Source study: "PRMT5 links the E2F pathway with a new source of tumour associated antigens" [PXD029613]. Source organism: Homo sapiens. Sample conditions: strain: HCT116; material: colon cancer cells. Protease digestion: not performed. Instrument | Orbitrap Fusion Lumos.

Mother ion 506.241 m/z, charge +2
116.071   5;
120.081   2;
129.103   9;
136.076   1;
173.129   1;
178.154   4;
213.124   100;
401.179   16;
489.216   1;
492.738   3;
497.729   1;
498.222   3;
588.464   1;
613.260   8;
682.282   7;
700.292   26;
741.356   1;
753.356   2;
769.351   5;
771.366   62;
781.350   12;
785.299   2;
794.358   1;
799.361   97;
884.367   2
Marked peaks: y(1)+ +P = 116.071, y(2)+ +P = 213.124, b(3)+ +RED = 401.179, b(5)+ +PD = 613.260, b(6)+ +S = 700.292, b(7)+ +V = 799.361, b(6)-H2O+ = 682.282, b(7)-H2O+ = 781.350, a(7)+ = 771.366, precursor-NH3++ = 497.729
ID: REDPDSVPP
Estimated confidence: 99%
Elemental formula: C42H66N12O17
Calculated monoisotopic mass: 1010.4669 Da
From protein: Sulfiredoxin-1 (SRXN1, Q9BYN0)
Protein positions: 70-78
Protein's organism: Homo sapiens
Precursor neutral mass: 1010.467 Da
Order taken from the database: R1-D3, P4-D5